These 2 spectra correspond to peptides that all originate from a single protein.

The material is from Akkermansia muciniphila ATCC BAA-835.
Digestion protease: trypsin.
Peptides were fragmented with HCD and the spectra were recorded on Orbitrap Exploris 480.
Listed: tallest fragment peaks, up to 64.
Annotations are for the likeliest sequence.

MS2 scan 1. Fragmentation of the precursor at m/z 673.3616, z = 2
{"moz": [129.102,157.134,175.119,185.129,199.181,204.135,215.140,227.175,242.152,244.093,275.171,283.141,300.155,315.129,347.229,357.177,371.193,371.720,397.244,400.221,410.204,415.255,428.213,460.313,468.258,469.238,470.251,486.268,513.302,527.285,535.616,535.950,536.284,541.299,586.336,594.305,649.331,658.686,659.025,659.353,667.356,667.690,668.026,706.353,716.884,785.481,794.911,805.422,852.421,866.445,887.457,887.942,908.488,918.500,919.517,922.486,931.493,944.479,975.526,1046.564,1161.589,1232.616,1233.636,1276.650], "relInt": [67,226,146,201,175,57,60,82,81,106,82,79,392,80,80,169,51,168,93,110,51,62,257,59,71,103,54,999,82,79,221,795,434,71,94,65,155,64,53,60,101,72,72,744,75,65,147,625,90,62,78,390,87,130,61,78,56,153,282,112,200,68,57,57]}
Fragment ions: 129.102 -> y1-18; 157.134 -> a2; 185.129 -> b2; 204.135 -> y2; 242.152 -> int AGL; 244.093 -> int DAG; 275.171 -> y3; 283.141 -> int PNA; 300.155 -> b3; 315.129 -> int ADAG; 357.177 -> int DAGL; 371.193 -> b4; 400.221 -> a5; 410.204 -> b5-18; 428.213 -> b5; 469.238 -> y5-17; 486.268 -> y5; 513.302 -> a6; 541.299 -> b6; 649.331 -> y6; 706.353 -> y7; 805.422 -> y8; 918.500 -> y9; 975.526 -> y10; 1046.564 -> y11; 1161.589 -> y12
Suggested sequence: IADAGLVGYPNAGK - 99%

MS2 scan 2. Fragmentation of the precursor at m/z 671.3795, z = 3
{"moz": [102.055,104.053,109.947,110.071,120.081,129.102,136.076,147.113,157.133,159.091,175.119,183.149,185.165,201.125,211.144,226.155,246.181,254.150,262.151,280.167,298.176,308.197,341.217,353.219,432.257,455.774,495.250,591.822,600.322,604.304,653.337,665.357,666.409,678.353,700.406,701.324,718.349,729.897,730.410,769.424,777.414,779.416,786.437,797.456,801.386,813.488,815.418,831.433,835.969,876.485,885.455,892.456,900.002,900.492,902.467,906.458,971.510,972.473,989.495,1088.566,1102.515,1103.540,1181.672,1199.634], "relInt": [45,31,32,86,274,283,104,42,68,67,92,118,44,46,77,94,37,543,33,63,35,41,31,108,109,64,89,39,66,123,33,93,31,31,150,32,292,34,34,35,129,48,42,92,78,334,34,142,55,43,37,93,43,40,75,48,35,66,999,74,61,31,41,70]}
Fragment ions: 120.081 -> F immonium; 175.119 -> y1; 183.149 -> int IP-28; 201.125 -> int IS; 211.144 -> int IP; 226.155 -> int PK; 262.151 -> y2; 280.167 -> int PIS-18; 298.176 -> int PIS; 432.257 -> y4; 455.774 -> b8^2+; 495.250 -> y10^2+; 600.322 -> y12^2+; 604.304 -> y6; 700.406 -> b6; 701.324 -> y7-17; 718.349 -> y7; 813.488 -> b7; 831.433 -> y8; 902.467 -> y9; 972.473 -> y10-17; 989.495 -> y10; 1199.634 -> y12
Suggested sequence: FPKVDIIPISALNGDGISR - 99%

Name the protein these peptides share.
GTPase Obg (obg, B2UQ30).

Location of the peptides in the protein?
IADAGLVGYPNAGK (175-188), FPKVDIIPISALNGDGISR (317-335).

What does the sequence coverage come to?
Coverage: 33 of 350 residues, 9%.